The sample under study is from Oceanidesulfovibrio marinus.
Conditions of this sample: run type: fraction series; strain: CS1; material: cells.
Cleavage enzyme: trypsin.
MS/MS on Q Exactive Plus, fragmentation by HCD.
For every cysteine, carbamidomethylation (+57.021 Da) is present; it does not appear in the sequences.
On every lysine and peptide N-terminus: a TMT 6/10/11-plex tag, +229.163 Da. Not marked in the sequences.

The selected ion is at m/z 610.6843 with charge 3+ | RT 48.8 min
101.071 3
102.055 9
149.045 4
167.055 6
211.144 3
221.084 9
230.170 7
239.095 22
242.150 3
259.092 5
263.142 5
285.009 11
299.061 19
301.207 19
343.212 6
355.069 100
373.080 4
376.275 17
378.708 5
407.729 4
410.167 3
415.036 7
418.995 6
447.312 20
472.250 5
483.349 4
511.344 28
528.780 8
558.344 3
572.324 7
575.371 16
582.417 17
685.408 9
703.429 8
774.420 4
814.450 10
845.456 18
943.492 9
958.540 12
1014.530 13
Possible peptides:
1) LNDLEEALQQAK | 99%
Mods: only the fixed ones
Calculated mass: 1829.0300 Da
Explained intensity: 28%
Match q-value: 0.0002
Species: Homo sapiens
Residues the ladder does not order: L1-D3
Peak annotations:
101.071  immonium Q
102.055  immonium E
230.170  tag ion
376.275  y1
447.312  y2
558.344  y3-17
572.324  b3
575.371  y3
685.408  b4
703.429  y4
814.450  b5
943.492  b6
1014.530  b7